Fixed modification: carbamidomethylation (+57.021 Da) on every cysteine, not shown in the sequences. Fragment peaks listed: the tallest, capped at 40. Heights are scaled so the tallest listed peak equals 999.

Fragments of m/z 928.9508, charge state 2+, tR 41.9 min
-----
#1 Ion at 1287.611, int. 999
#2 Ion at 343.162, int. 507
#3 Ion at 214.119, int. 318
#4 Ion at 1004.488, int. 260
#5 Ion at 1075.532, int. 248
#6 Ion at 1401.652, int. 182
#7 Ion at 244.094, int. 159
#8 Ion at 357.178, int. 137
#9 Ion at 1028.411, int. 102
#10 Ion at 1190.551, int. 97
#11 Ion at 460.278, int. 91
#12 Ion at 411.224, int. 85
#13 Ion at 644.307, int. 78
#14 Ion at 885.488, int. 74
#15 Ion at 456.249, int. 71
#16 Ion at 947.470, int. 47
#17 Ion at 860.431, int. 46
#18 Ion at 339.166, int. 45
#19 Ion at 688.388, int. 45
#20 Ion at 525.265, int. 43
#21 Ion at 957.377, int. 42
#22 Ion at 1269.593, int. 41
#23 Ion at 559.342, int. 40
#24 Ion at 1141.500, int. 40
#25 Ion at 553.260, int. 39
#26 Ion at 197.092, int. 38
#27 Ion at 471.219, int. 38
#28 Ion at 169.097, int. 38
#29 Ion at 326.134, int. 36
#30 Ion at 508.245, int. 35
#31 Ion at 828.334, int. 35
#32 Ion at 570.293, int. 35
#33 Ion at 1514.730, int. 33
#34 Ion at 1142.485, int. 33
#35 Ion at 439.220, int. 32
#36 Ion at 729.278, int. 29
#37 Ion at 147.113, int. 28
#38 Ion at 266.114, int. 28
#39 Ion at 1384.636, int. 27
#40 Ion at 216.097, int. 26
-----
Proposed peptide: VNELNPDAGSGDEVEAIK, 99%
Elemental formula: C77H125N21O32
Calculated mass: 1855.8800 Da
Precursor error: +3.8 ppm
Bond coverage: 13 of 17
From protein: ABC transporter, periplasmic substrate-binding protein (BruAb2_0113, Q579X1)
Location: 68-85
Residues the ladder does not order: V1-N2, G11-D12, E15-I17
Marked peaks:
-----
#1 Ion at 1287.611, int. 999 y_13
#2 Ion at 343.162, int. 507 b_3
#3 Ion at 214.119, int. 318 b_2
#4 Ion at 1004.488, int. 260 y_10
#5 Ion at 1075.532, int. 248 y_11
#6 Ion at 1401.652, int. 182 y_14
#7 Ion at 244.094, int. 159 int. NE
#8 Ion at 357.178, int. 137 int. NEL
#9 Ion at 1028.411, int. 102 ?
#10 Ion at 1190.551, int. 97 y_12
#11 Ion at 460.278, int. 91 y_4
#12 Ion at 411.224, int. 85 ?
#13 Ion at 644.307, int. 78 y_13++
#14 Ion at 885.488, int. 74 ?
#15 Ion at 456.249, int. 71 b_4
#16 Ion at 947.470, int. 47 y_9
#17 Ion at 860.431, int. 46 y_8
#18 Ion at 339.166, int. 45 int. NEL-H2O
#19 Ion at 688.388, int. 45 y_6
#20 Ion at 525.265, int. 43 ?
#21 Ion at 957.377, int. 42 ?
#22 Ion at 1269.593, int. 41 y_13-H2O
#23 Ion at 559.342, int. 40 y_5
#24 Ion at 1141.500, int. 40 ?
#25 Ion at 553.260, int. 39 b_5-NH3
#26 Ion at 197.092, int. 38 b_2-NH3
#27 Ion at 471.219, int. 38 int. NELN
#28 Ion at 169.097, int. 38 ?
#29 Ion at 326.134, int. 36 b_3-NH3
#30 Ion at 508.245, int. 35 ?
#31 Ion at 828.334, int. 35 ?
#32 Ion at 570.293, int. 35 b_5
#33 Ion at 1514.730, int. 33 y_15
#34 Ion at 1142.485, int. 33 ?
#35 Ion at 439.220, int. 32 b_4-NH3
#36 Ion at 729.278, int. 29 ?
#37 Ion at 147.113, int. 28 y_1
#38 Ion at 266.114, int. 28 ?
#39 Ion at 1384.636, int. 27 y_14-NH3
#40 Ion at 216.097, int. 26 int. AGS
-----

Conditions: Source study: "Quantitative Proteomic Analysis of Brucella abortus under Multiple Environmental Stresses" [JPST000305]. Material from Brucella abortus was analysed. Sample details: strain: 104-M; material: cells. Enzyme used for proteolysis: trypsin. Data acquired on Q Exactive.